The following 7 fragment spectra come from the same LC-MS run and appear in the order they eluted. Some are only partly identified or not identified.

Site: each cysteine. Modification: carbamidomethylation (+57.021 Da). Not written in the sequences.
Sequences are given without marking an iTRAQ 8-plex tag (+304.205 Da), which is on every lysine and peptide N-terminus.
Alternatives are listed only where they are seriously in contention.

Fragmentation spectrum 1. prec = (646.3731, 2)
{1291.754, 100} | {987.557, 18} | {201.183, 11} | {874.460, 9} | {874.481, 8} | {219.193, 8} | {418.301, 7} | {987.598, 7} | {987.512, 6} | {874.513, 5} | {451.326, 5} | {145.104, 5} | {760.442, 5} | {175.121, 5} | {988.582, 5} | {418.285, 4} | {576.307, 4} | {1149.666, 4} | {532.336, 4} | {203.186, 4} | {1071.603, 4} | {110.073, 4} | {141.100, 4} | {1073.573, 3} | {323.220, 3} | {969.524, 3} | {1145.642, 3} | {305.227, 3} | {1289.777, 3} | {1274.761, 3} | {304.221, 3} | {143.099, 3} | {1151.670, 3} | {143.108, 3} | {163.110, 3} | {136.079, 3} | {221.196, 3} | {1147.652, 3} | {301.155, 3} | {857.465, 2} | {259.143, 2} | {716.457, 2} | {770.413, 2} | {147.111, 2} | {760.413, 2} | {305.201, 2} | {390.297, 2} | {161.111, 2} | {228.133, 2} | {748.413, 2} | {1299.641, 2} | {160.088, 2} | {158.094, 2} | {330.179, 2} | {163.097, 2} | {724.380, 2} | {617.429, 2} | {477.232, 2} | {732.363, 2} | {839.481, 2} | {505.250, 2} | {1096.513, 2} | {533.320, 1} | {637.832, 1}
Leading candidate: LNIAAGTATR
ID confidence: high
Modifications: only the fixed ones
Molecular formula: C48[13C]7H98N17[15N]O17
Theoretical neutral mass: 1290.7563 Da
Intensity explained: 14%
Neutral mass: 1290.732 Da
Assignments: 158.094 [y1-NH3], 175.121 [y1], 259.143 [y2-NH3], 330.179 [y3-NH3], 390.297 [a1], 418.301 [b1], 532.336 [b2], 576.307 [y6], 617.429 [a3], 716.457 [b4], 760.442 [y8], 857.465 [y9-NH3], 874.481 [y9]

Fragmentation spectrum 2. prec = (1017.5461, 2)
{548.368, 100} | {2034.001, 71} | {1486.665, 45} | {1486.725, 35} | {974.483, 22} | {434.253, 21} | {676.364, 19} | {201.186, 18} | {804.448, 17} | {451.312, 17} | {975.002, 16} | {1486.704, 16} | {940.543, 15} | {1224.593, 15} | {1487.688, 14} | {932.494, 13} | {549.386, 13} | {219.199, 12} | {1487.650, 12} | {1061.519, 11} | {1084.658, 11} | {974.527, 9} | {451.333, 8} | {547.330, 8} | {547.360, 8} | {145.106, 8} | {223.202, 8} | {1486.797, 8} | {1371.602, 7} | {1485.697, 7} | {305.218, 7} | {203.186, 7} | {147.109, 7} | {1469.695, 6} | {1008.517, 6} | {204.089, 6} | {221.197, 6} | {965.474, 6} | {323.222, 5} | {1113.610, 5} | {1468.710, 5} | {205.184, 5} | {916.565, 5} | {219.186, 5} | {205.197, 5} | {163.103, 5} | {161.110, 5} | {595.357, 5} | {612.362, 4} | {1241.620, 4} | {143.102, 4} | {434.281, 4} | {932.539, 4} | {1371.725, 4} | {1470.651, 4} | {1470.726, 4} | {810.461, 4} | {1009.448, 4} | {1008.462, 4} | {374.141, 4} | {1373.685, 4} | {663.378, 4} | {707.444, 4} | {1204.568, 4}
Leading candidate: ELEQQEYFDPK
ID confidence: very high
Modifications: only the fixed ones
Molecular formula: C78[13C]14H140N20[15N]2O29
Theoretical neutral mass: 2033.0567 Da
Intensity explained: 33%
Neutral mass: 2033.078 Da
Assignments: 434.253 [b1], 434.281 [y1-NH3], 451.312 [y1], 547.330 [b2], 548.368 [y2], 804.448 [b4], 810.461 [y4], 932.494 [b5], 1008.517 [p-H2O²⁺], 1061.519 [b6], 1224.593 [b7], 1468.710 [b9-H2O], 1469.695 [b9-NH3], 1470.726 [y9-NH3], 1486.704 [b9]

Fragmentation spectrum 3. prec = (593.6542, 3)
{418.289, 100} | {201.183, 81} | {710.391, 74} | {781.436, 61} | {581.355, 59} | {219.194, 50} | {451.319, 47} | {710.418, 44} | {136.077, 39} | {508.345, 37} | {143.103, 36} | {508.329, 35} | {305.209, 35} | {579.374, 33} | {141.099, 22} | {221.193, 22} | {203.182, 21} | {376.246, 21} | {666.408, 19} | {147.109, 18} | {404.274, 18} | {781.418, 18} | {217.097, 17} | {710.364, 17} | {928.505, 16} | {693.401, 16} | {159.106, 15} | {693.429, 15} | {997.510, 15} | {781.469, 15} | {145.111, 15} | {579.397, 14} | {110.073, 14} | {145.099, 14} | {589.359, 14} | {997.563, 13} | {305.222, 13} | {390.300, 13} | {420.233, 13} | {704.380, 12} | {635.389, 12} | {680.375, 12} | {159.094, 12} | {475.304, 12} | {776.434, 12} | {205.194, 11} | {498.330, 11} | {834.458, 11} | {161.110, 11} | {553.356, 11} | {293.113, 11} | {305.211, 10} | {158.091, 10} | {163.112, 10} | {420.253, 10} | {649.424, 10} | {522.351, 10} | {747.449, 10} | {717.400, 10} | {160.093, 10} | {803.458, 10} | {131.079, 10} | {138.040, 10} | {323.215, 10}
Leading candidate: LYEAFSANAGK
ID confidence: very high
Modifications: only the fixed ones
Molecular formula: C67[13C]14H127N19[15N]2O23
Theoretical neutral mass: 1777.9824 Da
Intensity explained: 39%
Neutral mass: 1777.941 Da
Assignments: 136.077 [imm. Y], 305.211 [tag ion], 390.300 [a1], 418.289 [b1], 451.319 [y1], 508.345 [y2], 553.356 [a2], 579.374 [y3], 581.355 [b2], 693.429 [y4], 710.391 [b3], 781.436 [b4], 834.458 [y6-NH3], 928.505 [b5], 997.510 [b6-H2O]

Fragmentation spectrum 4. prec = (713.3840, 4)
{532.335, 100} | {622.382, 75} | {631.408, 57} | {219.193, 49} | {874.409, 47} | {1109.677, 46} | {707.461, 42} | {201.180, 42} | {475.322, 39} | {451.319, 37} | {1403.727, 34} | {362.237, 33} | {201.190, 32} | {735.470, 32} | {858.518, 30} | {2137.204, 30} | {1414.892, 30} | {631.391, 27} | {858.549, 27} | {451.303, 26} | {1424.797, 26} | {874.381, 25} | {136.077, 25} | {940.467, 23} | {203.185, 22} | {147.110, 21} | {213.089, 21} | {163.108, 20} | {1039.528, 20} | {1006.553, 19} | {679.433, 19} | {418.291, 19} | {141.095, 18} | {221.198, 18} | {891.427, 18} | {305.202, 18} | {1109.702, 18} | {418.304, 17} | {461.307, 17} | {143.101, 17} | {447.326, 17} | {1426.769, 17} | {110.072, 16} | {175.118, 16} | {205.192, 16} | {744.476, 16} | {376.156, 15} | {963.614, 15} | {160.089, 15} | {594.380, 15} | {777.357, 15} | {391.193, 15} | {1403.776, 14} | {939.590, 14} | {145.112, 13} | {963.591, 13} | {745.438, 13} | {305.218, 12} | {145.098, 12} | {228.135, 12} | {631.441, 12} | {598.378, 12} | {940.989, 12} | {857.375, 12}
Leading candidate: INVINLPDYTPKPPSSDSER
ID confidence: high
Modifications: only the fixed ones
Molecular formula: C112[13C]14H204N32[15N]2O40
Theoretical neutral mass: 2849.5384 Da
Intensity explained: 23%
Neutral mass: 2849.507 Da
Assignments: 136.077 [imm. Y], 175.118 [y1], 391.193 [y3], 418.291 [b1], 532.335 [b2], 631.408 [b3], 744.476 [b4], 857.375 [y8-NH3], 858.549 [b5], 874.381 [y8], 940.467 [y14²⁺], 1403.727 [y10]

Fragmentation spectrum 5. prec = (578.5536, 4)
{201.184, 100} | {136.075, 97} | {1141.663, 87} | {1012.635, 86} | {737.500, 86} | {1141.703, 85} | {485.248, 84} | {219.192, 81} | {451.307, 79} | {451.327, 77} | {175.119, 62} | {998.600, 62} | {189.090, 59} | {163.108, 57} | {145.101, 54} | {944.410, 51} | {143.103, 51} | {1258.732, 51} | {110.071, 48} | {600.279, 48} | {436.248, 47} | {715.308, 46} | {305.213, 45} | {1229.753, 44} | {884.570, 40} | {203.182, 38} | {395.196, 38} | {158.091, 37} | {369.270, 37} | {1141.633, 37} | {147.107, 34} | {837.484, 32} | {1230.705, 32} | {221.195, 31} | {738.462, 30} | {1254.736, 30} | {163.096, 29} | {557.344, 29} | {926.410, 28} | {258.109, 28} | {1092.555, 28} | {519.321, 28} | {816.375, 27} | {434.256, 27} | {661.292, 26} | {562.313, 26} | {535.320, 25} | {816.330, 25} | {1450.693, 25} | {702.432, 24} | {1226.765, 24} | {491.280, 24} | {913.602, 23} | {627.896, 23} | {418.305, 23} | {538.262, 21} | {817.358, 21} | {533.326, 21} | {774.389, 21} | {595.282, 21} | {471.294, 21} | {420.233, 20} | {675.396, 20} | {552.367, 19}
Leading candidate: KFQELLQTDDFYR
ID confidence: very high
Modifications: only the fixed ones
Molecular formula: C92[13C]14H163N25[15N]2O30
Theoretical neutral mass: 2310.2470 Da
Intensity explained: 31%
Neutral mass: 2310.185 Da
Assignments: 136.075 [imm. Y], 158.091 [y1-NH3], 175.119 [y1], 305.213 [tag ion], 485.248 [y3], 600.279 [y4], 627.896 [b5²⁺], 715.308 [y5], 737.500 [b1], 884.570 [b2], 926.410 [y7-H2O], 944.410 [y7], 1012.635 [b3], 1141.663 [b4]

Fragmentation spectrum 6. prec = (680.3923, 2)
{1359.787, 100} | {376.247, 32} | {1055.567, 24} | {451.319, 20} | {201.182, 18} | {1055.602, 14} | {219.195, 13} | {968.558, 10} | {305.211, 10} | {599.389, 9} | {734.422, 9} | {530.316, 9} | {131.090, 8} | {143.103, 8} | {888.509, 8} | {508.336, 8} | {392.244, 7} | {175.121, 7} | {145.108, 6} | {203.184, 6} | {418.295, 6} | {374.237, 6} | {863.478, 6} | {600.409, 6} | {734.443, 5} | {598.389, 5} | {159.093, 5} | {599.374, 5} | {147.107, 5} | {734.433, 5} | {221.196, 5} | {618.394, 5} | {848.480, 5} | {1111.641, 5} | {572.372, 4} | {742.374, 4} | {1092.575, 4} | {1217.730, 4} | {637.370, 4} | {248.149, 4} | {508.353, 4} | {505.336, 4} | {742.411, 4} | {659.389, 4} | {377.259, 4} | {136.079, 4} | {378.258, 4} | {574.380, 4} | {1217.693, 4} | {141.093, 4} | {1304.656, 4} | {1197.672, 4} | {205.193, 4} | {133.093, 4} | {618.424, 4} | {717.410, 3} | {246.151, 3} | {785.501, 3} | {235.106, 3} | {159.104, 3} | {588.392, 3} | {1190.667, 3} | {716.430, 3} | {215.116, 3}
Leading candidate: SLIYAFVSR
ID confidence: low
Also possible: SLPGGIDQLR, very low
Neutral mass: 1358.770 Da
Assignments (first sequence): 136.079 [imm. Y], 175.121 [y1], 392.244 [b1], 505.336 [b2], 600.409 [b3-H2O], 618.424 [b3], 742.374 [y6], 968.558 [y8]

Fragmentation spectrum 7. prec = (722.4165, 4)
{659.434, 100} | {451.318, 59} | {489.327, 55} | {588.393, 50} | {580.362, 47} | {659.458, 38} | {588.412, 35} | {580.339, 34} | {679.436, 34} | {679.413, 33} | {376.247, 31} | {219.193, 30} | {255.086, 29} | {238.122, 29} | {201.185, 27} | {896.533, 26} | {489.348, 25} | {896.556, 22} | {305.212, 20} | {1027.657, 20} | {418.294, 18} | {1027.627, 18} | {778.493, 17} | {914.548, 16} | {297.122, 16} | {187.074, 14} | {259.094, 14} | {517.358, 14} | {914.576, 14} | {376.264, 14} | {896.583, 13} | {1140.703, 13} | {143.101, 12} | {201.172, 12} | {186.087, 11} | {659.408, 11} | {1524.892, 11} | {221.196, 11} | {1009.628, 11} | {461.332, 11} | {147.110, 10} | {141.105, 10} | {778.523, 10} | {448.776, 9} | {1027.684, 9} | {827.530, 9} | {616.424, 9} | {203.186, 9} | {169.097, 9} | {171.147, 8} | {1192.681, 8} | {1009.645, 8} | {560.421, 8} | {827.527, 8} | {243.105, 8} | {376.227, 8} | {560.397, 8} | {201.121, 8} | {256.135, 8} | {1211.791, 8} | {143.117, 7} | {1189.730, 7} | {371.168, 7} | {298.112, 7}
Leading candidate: ALVAPASLIAQNAGIEGEVVVEK
ID confidence: very high
Modifications: only the fixed ones
Molecular formula: C115[13C]14H220N32[15N]2O39
Theoretical neutral mass: 2885.6687 Da
Intensity explained: 47%
Neutral mass: 2885.637 Da
Assignments: 169.097 [int(AP)], 186.087 [int(NA)], 201.121 [int(SL)], 305.212 [tag ion], 371.168 [int(QNAG)], 376.247 [b1], 451.318 [y1], 461.332 [a2], 489.327 [b2], 560.397 [a3], 580.362 [y2], 588.393 [b3], 659.434 [b4], 679.436 [y3], 778.493 [y4], 827.530 [b6], 896.556 [b7-H2O], 914.548 [b7], 1009.628 [b8-H2O], 1027.657 [b8], 1140.703 [b9], 1192.681 [y8], 1524.892 [b13]

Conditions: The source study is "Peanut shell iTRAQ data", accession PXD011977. Sample from Arachis hypogaea. Recorded for this sample: run type: fraction series; material: shell; extract: high-pH reversed-phase peptide fraction; itraq channels: mixed treatment conditions. Digestion of the proteins employed trypsin. Spectra were acquired on TripleTOF 5600.